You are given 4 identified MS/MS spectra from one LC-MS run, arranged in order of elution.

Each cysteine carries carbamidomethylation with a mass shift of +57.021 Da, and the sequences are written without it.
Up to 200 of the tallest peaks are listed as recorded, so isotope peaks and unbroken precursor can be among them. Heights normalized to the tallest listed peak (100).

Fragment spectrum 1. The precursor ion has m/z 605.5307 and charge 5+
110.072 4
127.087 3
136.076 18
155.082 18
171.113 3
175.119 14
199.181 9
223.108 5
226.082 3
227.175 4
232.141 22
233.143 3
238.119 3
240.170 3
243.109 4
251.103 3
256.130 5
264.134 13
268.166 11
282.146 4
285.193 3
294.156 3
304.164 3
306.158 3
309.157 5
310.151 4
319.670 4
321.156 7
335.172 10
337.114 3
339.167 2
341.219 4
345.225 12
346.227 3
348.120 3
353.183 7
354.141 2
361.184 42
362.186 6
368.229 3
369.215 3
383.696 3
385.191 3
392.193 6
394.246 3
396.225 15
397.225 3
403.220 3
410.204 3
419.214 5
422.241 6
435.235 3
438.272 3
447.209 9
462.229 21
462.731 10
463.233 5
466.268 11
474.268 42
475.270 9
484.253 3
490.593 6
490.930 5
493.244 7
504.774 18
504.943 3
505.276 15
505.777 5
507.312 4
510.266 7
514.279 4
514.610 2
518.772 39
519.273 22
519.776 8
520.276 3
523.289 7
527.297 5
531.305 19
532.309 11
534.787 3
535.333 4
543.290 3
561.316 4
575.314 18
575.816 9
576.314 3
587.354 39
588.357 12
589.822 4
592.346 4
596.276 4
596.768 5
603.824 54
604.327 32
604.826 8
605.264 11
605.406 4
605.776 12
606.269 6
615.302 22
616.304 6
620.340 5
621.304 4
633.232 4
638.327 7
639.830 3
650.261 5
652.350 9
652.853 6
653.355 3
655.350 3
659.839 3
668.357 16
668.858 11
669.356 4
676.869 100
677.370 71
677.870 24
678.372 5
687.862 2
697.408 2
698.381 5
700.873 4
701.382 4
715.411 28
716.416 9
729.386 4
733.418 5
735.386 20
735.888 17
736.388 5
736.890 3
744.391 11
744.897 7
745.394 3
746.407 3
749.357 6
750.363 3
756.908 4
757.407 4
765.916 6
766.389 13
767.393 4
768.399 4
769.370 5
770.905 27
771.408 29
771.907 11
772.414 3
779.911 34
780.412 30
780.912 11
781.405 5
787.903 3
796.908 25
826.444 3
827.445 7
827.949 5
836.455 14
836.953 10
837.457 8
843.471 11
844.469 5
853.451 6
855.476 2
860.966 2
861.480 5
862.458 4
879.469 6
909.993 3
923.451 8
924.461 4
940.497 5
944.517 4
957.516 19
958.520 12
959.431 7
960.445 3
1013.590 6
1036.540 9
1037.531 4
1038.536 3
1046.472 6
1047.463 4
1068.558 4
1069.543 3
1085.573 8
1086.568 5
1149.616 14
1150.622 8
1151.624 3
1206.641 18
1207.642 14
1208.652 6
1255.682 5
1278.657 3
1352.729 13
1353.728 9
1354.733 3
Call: ATHHPAPGPGLLGPPSAIPGLQNQQLLGER [almost certain]
Formula: C134H215N41O39 | Protein: Voltage-dependent L-type calcium channel subunit beta-3 (CACNB3, P54284) | Neutral mass: 3022.617 Da | Order not shown by the fragments: A1-H3, P5-A6, P7-G8, P9-G10, G20-L21
Fragment ions: 110.072 [Imm-H], 155.082 [b2-H2O], 171.113 [int(GL)], 175.119 [y1], 199.181 [int(LL-CO)], 227.175 [int(LL)], 238.119 [int(PSA-H2O)], 243.109 [int(QN)], 256.130 [int(PSA)], 264.134 [int(PPS-H2O)], 268.166 [int(PGL)], 282.146 [int(PPS)], 304.164 [y2], 306.158 [int(HPA)], 309.157 [int(PGPG)], 310.151 [b3], 339.167 [int(GPPS)], 341.219 [int(GLLG)], 353.183 [int(PPSA)], 361.184 [y3], 362.186 [y3 13C], 369.215 [int(PSAI)], 385.191 [b8++], 396.225 [int(PGLQ)], 397.225 [int(PGLQ) 13C], 419.214 [a4], 422.241 [y7++], 435.235 [b14+++], 438.272 [int(PGLLG)], 447.209 [b4], 462.229 [b10++], 462.731 [b10++ 13C], 463.233 [b10++ 13C2], 466.268 [int(PPSAI)], 474.268 [y4], 475.270 [y4 13C], 484.253 [int(LQNQ)], 510.266 [int(PGLQN)], 518.772 [b11++], 519.273 [b11++ 13C], 519.776 [b11++ 13C2], 520.276 [b11++ 13C3], 523.289 [int(PSAIPG)], 543.290 [y9++], 575.314 [b12++], 575.816 [b12++ 13C], 576.314 [b12++ 13C2], 587.354 [y5], 588.357 [y5 13C], 603.824 [b13++], 604.327 [b13++ 13C], 604.826 [b13++ 13C2], 615.302 [b6], 616.304 [b6 13C], 638.327 [int(PGLQNQ)], 652.350 [b14++], 652.853 [b14++ 13C], 653.355 [b14++ 13C2], 668.357 [y12-NH3++], 668.858 [y12-NH3++ 13C], 669.356 [y12-NH3++ 13C2], 676.869 [y12++], 677.370 [y12++ 13C], 677.870 [y12++ 13C2], 678.372 [y12++ 13C3], 697.408 [y6-H2O], 698.381 [y6-NH3], 700.873 [b15++], 715.411 [y6], 716.416 [y6 13C], 733.418 [y13++], 735.386 [b16-H2O++], 735.888 [b16-H2O++ 13C], 736.388 [b16-H2O++ 13C2], 736.890 [b16-H2O++ 13C3], 744.391 [b16++], 744.897 [b16++ 13C], 745.394 [b16++ 13C2], 769.370 [b8], 770.905 [b17-H2O++], 771.408 [b17-H2O++ 13C], 771.907 [b17-H2O++ 13C2], 772.414 [b17-H2O++ 13C3], 779.911 [b17++], 780.412 [b17++ 13C], 780.912 [b17++ 13C2], 826.444 [y7-NH3], 827.445 [b18-H2O++], 827.949 [b18-H2O++ 13C], 836.455 [b18++], 836.953 [b18++ 13C], 837.457 [b18++ 13C2], 843.471 [y7], 844.469 [y7 13C], 860.966 [y16++], 923.451 [b10], 924.461 [b10 13C], 957.516 [y8], 958.520 [y8 13C], 1036.540 [b11], 1085.573 [y9], 1086.568 [y9 13C], 1149.616 [b12], 1150.622 [b12 13C], 1151.624 [b12 13C2], 1206.641 [b13], 1207.642 [b13 13C], 1208.652 [b13 13C2], 1255.682 [y11], 1352.729 [y12], 1353.728 [y12 13C], 1354.733 [y12 13C2]

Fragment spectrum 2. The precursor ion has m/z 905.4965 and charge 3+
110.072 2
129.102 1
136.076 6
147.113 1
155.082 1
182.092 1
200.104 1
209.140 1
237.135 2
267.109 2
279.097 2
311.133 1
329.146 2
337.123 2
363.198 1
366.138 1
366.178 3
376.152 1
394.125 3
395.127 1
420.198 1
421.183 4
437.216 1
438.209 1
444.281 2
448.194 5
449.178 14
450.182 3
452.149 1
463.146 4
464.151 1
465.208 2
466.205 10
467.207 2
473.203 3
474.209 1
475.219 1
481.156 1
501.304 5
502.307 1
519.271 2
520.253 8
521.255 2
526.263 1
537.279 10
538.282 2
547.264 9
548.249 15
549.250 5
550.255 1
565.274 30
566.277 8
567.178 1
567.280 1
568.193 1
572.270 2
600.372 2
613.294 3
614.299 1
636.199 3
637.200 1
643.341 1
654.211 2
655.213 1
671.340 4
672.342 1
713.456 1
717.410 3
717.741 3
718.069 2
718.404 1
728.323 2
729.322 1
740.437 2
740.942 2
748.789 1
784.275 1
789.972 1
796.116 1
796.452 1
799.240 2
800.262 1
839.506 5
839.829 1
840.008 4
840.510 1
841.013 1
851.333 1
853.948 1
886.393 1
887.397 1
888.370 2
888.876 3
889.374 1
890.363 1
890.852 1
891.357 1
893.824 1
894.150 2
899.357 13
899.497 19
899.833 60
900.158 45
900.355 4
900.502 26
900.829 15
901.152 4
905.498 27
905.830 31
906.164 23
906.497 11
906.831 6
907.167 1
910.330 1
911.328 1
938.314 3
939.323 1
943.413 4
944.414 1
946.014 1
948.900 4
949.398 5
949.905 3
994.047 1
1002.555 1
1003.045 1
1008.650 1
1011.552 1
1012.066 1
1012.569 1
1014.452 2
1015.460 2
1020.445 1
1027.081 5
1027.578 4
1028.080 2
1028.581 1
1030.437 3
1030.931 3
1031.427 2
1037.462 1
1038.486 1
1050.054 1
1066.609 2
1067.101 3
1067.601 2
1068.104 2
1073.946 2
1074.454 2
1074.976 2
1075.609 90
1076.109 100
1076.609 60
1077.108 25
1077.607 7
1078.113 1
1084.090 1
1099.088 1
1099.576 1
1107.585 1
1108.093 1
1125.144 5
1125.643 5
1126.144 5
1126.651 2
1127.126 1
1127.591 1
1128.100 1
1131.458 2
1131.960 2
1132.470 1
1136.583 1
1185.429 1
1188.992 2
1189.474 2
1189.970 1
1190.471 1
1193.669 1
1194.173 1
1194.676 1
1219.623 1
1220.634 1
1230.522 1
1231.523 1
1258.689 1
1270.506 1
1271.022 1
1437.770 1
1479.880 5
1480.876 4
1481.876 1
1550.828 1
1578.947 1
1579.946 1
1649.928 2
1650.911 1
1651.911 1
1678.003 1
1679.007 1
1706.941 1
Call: QAEHVPPYDVVPSMRPVVLVGPSLK [almost certain]
Formula: C124H200N32O34S | Protein: Voltage-dependent L-type calcium channel subunit beta-3 (CACNB3, P54284) | Neutral mass: 2713.468 Da | Order not shown by the fragments: Q1-A2, P7-D9, P12-R15, P16-V18, P22-L24
Fragment ions: 110.072 [Imm-H], 129.102 [y1-H2O], 136.076 [Imm-Y], 147.113 [y1], 155.082 [int(GP)], 182.092 [b2-H2O], 200.104 [b2], 209.140 [int(HV-CO)], 237.135 [int(HV)], 267.109 [int(EH)], 279.097 [int(YD)], 311.133 [b3-H2O], 329.146 [b3], 366.178 [int(EHV)], 376.152 [int(PYD)], 437.216 [int(AEHV)], 438.209 [a4], 444.281 [y4], 448.194 [b4-H2O], 449.178 [b4-NH3], 450.182 [b4-NH3 13C], 466.205 [b4], 467.207 [b4 13C], 473.203 [int(PPYD)], 474.209 [int(PPYD) 13C], 475.219 [int(PYDV)], 501.304 [y5], 502.307 [y5 13C], 537.279 [a5], 538.282 [a5 13C], 547.264 [b5-H2O], 548.249 [b5-NH3], 549.250 [b5-NH3 13C], 550.255 [b5-NH3 13C2], 565.274 [b5], 566.277 [b5 13C], 567.280 [b5 13C2], 572.270 [int(PPYDV)], 600.372 [y6], 671.340 [int(PPYDVV)], 672.342 [int(PPYDVV) 13C], 713.456 [y7], 740.437 [y14++], 740.942 [y14++ 13C], 789.972 [y15++], 796.116 [y22+++], 796.452 [y22+++ 13C], 839.506 [y16++], 840.008 [y16++ 13C], 840.510 [y16++ 13C2], 841.013 [y16++ 13C3], 899.497 [precursor-H2O+++], 899.833 [precursor-H2O+++ 13C], 905.498 [precursor+++], 905.830 [precursor+++ 13C], 906.164 [precursor+++ 13C2], 906.497 [precursor+++ 13C3], 1008.650 [y10], 1020.445 [b9-NH3], 1027.081 [y19++], 1027.578 [y19++ 13C], 1028.080 [y19++ 13C2], 1028.581 [y19++ 13C3], 1037.462 [b9], 1066.609 [y20-H2O++], 1075.609 [y20++], 1076.109 [y20++ 13C], 1076.609 [y20++ 13C2], 1077.108 [y20++ 13C3], 1099.088 [b20-NH3++], 1107.585 [b20++], 1108.093 [b20++ 13C], 1125.144 [y21++], 1125.643 [y21++ 13C], 1126.144 [y21++ 13C2], 1126.651 [y21++ 13C3], 1127.591 [b21-NH3++], 1128.100 [b21-NH3++ 13C], 1193.669 [y22++], 1194.173 [y22++ 13C], 1194.676 [y22++ 13C2], 1219.623 [b23-NH3++], 1479.880 [y14], 1480.876 [y14 13C], 1481.876 [y14 13C2], 1578.947 [y15], 1579.946 [y15 13C], 1678.003 [y16], 1679.007 [y16 13C]

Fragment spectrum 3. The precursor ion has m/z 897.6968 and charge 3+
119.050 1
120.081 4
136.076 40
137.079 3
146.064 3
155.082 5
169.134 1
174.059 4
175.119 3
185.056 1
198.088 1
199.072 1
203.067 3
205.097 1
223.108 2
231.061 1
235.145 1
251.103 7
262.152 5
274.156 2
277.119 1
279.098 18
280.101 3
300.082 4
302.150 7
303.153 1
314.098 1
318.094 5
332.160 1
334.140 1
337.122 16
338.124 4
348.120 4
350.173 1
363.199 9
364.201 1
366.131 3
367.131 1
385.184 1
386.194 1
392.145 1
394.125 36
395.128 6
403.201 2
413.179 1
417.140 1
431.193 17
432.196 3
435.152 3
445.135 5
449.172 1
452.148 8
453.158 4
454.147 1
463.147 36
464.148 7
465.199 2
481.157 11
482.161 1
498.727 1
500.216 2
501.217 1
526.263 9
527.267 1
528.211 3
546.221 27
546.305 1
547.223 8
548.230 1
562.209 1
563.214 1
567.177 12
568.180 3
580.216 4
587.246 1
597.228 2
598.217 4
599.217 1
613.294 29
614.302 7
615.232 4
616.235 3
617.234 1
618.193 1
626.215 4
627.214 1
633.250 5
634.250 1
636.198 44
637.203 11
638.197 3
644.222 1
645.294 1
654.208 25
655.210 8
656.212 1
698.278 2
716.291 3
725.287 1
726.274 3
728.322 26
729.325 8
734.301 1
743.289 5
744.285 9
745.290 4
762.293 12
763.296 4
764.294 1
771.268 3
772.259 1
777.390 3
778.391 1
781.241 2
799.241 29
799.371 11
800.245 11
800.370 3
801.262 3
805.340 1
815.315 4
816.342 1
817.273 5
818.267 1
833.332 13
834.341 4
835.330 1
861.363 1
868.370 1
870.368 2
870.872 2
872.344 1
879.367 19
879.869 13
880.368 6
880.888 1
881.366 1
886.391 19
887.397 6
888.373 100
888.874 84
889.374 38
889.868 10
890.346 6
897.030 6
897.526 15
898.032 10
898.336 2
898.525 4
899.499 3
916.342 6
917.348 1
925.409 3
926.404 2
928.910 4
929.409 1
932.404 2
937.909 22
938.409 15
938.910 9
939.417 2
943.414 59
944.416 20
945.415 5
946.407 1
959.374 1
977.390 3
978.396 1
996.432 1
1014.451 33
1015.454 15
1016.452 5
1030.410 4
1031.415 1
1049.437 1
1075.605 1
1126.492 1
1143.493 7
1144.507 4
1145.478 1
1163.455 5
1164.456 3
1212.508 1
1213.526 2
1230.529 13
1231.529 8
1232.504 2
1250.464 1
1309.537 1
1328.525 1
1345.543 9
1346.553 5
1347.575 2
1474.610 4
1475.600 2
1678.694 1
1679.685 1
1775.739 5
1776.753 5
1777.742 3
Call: [Acetyl]-MYDDSYVPGFEDSEAGSADSYTSR [almost certain]
Formula: C114H159N27O47S | Protein: Voltage-dependent L-type calcium channel subunit beta-3 (CACNB3, P54284) | Neutral mass: 2690.069 Da | Order not shown by the fragments: G9-E11, S17-A18
Fragment ions: 120.081 [Imm-F], 136.076 [Imm-Y], 137.079 [Imm-Y 13C], 146.064 [a1], 155.082 [int(PG)], 174.059 [b1], 175.119 [y1], 185.056 [int(DS-H2O)], 203.067 [int(DS)], 205.097 [int(GF)], 223.108 [int(SY-CO)], 231.061 [int(DD)], 251.103 [int(SY)], 262.152 [y2], 277.119 [int(FE)], 279.098 [int(YD)], 280.101 [int(YD) 13C], 300.082 [int(DDS-H2O)], 302.150 [int(PGF)], 303.153 [int(PGF) 13C], 318.094 [int(DDS)], 332.160 [int(SYV-H2O)], 334.140 [int(GFE)], 337.122 [b2], 338.124 [b2 13C], 348.120 [int(DSY-H2O)], 350.173 [int(SYV)], 363.199 [y3], 364.201 [y3 13C], 366.131 [int(DSY)], 367.131 [int(DSY) 13C], 392.145 [int(FED)], 394.125 [int(YDD)], 395.128 [int(YDD) 13C], 431.193 [int(PGFE)], 432.196 [int(PGFE) 13C], 452.148 [b3], 465.199 [int(DSYV)], 481.157 [int(YDDS)], 482.161 [int(YDDS) 13C], 498.727 [y10-H2O++], 526.263 [y4], 527.267 [y4 13C], 546.221 [int(PGFED)], 547.223 [int(PGFED) 13C], 548.230 [int(PGFED) 13C2], 567.177 [b4], 568.180 [b4 13C], 613.294 [y5], 614.302 [y5 13C], 626.215 [a5], 627.214 [a5 13C], 633.250 [int(PGFEDS)], 634.250 [int(PGFEDS) 13C], 636.198 [b5-H2O], 637.203 [b5-H2O 13C], 654.208 [b5], 655.210 [b5 13C], 656.212 [b5 13C2], 728.322 [y6], 729.325 [y6 13C], 817.273 [b6], 879.367 [y17-H2O++], 879.869 [y17-H2O++ 13C], 880.368 [y17-H2O++ 13C2], 886.391 [y8], 887.397 [y8 13C], 888.373 [y17++], 888.874 [y17++ 13C], 889.374 [y17++ 13C2], 889.868 [y17++ 13C3], 916.342 [b7], 917.348 [b7 13C], 925.409 [y9-H2O], 926.404 [y9-H2O 13C], 928.910 [y18-H2O++], 929.409 [y18-H2O++ 13C], 937.909 [y18++], 938.409 [y18++ 13C], 938.910 [y18++ 13C2], 939.417 [y18++ 13C3], 943.414 [y9], 944.416 [y9 13C], 945.415 [y9 13C2], 996.432 [y10-H2O], 1014.451 [y10], 1015.454 [y10 13C], 1016.452 [y10 13C2], 1143.493 [y11], 1212.508 [y12-H2O], 1230.529 [y12], 1231.529 [y12 13C], 1328.525 [b11-H2O], 1345.543 [y13], 1346.553 [y13 13C], 1678.694 [y16], 1679.685 [y16 13C], 1775.739 [y17], 1776.753 [y17 13C], 1777.742 [y17 13C2]

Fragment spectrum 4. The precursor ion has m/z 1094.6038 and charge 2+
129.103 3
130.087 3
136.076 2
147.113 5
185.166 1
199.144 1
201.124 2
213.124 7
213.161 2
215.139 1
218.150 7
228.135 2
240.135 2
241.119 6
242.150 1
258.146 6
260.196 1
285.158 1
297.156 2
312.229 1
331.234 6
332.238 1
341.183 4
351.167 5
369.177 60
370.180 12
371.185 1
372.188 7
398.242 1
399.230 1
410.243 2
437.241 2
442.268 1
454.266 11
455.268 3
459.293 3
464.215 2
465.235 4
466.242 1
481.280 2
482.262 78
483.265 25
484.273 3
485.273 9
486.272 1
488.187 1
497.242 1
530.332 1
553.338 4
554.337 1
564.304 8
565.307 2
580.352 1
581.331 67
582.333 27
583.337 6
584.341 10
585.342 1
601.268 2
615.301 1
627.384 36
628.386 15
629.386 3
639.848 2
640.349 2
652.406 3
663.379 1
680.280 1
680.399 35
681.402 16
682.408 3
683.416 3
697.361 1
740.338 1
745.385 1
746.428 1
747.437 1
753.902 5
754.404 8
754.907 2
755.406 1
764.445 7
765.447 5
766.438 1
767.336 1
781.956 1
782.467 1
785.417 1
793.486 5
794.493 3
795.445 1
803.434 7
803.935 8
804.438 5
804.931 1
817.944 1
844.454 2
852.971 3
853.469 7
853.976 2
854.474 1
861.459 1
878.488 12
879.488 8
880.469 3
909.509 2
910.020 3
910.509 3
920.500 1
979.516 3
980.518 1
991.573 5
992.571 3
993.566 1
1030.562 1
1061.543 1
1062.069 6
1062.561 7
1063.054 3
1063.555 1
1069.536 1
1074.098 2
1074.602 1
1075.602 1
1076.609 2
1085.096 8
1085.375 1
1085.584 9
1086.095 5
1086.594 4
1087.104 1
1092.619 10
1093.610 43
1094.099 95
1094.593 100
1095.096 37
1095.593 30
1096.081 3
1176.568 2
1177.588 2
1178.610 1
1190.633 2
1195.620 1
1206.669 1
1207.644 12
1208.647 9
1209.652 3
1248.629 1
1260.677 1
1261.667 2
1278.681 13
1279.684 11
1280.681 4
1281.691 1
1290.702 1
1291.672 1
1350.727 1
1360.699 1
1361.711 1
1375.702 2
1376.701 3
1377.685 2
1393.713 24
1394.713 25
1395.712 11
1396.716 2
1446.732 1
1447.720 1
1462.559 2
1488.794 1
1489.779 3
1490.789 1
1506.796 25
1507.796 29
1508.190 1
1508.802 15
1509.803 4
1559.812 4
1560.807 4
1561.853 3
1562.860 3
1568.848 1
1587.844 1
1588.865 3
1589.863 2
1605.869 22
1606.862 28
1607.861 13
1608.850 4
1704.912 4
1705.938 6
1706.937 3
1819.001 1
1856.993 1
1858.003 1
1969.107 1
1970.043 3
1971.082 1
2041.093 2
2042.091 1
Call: [Acetyl]-SLQLVVLDADTINHPAQLAK [almost certain]
Formula: C97H162N26O31 | Protein: Voltage-dependent L-type calcium channel subunit beta-3 (CACNB3, P54284) | Neutral mass: 2187.193 Da | Order not shown by the fragments: S1-Q3
Fragment ions: 129.103 [y1-H2O], 130.087 [y1-NH3], 147.113 [y1], 201.124 [y2-NH3], 215.139 [a2], 218.150 [y2], 297.156 [int(PAQ)], 312.229 [int(LVV)], 331.234 [y3], 332.238 [y3 13C], 410.243 [int(PAQL)], 442.268 [y4-NH3], 459.293 [y4], 466.242 [int(TINH)], 481.280 [int(PAQLA)], 530.332 [y5], 627.384 [y6], 628.386 [y6 13C], 629.386 [y6 13C2], 639.848 [y12++], 640.349 [y12++ 13C], 697.361 [y13++], 745.385 [y14-NH3++], 753.902 [y14++], 754.404 [y14++ 13C], 754.907 [y14++ 13C2], 755.406 [y14++ 13C3], 764.445 [y7], 765.447 [y7 13C], 803.434 [y15++], 803.935 [y15++ 13C], 804.438 [y15++ 13C2], 844.454 [y16-NH3++], 852.971 [y16++], 861.459 [y8-NH3], 878.488 [y8], 879.488 [y8 13C], 909.509 [y17++], 991.573 [y9], 992.571 [y9 13C], 993.566 [y9 13C2], 1075.602 [y10-NH3], 1092.619 [y10], 1190.633 [y11-NH3], 1207.644 [y11], 1208.647 [y11 13C], 1209.652 [y11 13C2], 1260.677 [y12-H2O], 1261.667 [y12-NH3], 1278.681 [y12], 1279.684 [y12 13C], 1280.681 [y12 13C2], 1281.691 [y12 13C3], 1375.702 [y13-H2O], 1376.701 [y13-H2O 13C], 1393.713 [y13], 1394.713 [y13 13C], 1395.712 [y13 13C2], 1396.716 [y13 13C3], 1488.794 [y14-H2O], 1489.779 [y14-NH3], 1490.789 [y14-NH3 13C], 1506.796 [y14], 1507.796 [y14 13C], 1508.802 [y14 13C2], 1509.803 [y14 13C3], 1587.844 [y15-H2O], 1605.869 [y15], 1606.862 [y15 13C], 1607.861 [y15 13C2], 1971.082 [b18]

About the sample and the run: The material is from Homo sapiens. The proteins were cleaved with trypsin. The peptide ions were fragmented by HCD.